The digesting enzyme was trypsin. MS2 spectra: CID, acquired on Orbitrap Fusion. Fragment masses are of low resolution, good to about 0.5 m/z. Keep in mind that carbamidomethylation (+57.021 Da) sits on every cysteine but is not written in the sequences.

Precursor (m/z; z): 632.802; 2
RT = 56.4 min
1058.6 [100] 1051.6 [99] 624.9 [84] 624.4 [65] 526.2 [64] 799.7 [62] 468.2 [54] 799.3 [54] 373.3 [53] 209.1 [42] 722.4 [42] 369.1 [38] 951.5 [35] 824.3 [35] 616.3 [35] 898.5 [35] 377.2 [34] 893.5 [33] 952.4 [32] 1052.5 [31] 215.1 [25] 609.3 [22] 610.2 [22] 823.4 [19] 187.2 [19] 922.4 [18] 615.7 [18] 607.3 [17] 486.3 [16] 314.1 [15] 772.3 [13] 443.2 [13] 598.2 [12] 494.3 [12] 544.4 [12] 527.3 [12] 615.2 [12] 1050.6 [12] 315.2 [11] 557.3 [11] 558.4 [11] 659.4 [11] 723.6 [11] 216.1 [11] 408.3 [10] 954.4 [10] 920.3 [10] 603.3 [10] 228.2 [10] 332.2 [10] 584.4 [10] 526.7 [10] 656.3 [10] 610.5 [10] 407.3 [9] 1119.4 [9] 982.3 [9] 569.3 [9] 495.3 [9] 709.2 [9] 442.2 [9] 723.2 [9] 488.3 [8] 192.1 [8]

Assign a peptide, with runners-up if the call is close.
VDVQDVDSPYK (confidence 0.99)

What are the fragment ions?
m/z 526.2: y9^2
m/z 951.5: y8
m/z 215.1: b2
m/z 609.3: y5
m/z 823.4: y7
m/z 187.2: a2
m/z 314.1: b3
m/z 494.3: y4
m/z 1050.6: y9
m/z 557.3: b5
m/z 656.3: b6
m/z 407.3: y3
m/z 442.2: b4

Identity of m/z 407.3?
That's y3 at m/z 407.3, in other words the last 3 residues (PYK), charge 1+.

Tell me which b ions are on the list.
b2, b3, b4, b5 and b6.

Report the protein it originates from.
Uncharacterized protein (AB1Y20_004999, A0AB34J3E7), residues 342 to 352.

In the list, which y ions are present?
y3, y4, y5, y7, y8 and y9.